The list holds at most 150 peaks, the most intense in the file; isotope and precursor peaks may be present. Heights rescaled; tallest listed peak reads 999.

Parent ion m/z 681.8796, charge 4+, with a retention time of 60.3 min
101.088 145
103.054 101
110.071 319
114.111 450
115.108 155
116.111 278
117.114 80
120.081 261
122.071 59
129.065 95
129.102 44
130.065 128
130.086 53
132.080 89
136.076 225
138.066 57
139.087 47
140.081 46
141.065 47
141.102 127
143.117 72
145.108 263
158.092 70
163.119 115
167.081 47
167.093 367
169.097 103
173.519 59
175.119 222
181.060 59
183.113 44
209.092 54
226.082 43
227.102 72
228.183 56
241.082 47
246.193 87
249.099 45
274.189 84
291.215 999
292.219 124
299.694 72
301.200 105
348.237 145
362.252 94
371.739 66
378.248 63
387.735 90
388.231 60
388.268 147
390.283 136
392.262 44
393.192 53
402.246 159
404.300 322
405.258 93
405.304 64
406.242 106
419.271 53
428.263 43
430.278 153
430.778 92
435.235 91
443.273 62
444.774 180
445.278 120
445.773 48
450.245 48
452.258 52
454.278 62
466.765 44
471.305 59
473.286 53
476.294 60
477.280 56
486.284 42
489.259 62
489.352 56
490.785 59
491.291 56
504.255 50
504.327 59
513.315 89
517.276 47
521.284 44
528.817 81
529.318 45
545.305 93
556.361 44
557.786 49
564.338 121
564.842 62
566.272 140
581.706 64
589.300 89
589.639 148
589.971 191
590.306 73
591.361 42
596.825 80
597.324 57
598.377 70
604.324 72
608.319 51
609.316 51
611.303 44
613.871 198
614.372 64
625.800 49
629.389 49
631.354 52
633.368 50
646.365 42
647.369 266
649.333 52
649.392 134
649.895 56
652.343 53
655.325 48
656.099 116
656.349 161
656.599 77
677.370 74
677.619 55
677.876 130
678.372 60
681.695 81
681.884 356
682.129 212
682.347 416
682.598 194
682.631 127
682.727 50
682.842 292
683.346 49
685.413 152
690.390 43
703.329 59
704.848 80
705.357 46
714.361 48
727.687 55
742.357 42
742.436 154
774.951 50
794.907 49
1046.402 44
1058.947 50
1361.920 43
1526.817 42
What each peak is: 291.215: y1 +K(+144.10), 404.300: y2 +I, 598.377: y3 +H(+57.02), 299.694: y3++, 685.413: y4 +S, 742.436: y5 +G, 428.263: y6++ +I, 714.361: y11++, 545.305: b4, 444.774: b6++ +AK(+144.10), 528.817: b8++ +PA, 564.338: b9++ +A, 613.871: b10++ +V, 649.392: b11++ +A, 274.189: y1-NH3, 388.268: a3, 677.370: precursor-H2O++++, 677.619: precursor-NH3++++, 681.884: precursor++++, 473.286: EAK(+144.10) internal, 110.071: imm. H, 145.108: cleaved tag, 114.111: tag reporter, 115.108: tag reporter, 116.111: tag reporter, 117.114: tag reporter, 292.219: y1 isotope, 405.304: y2 isotope, 445.278: b6++ isotope, 529.318: b8++ isotope, 564.842: b9++ isotope, 614.372: b10++ isotope, 649.895: b11++ isotope, 682.129: precursor++++ isotope
Possible sequences:
1. (+144.10)-LASEAK(+144.10)PAAVAAENEEIGSH(+57.02)IK(+144.10) | probable
Mods: an iTRAQ 4-plex tag on the N-terminus, an iTRAQ 4-plex tag on K6, carbamidomethylation on H20 and an iTRAQ 4-plex tag on K22
Molecular formula: C110[13C]9H198N31[15N]3O38
Calculated monoisotopic mass: 2723.4819 Da
Mass error: +2.7 ppm
Intensity explained: 37%
Backbone bonds with an ion: 12 of 21
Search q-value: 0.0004
Source protein: Talin-1 (TLN1, Q9Y490)
Species: Homo sapiens
Residues whose order the peaks leave open: L1-E4, A5-K6, P7-A8, A12-E16

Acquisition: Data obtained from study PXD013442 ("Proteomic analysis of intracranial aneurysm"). The origin of the sample is Homo sapiens. Protease: trypsin. For these measurements the instrument was LTQ Orbitrap and fragmentation was done by HCD.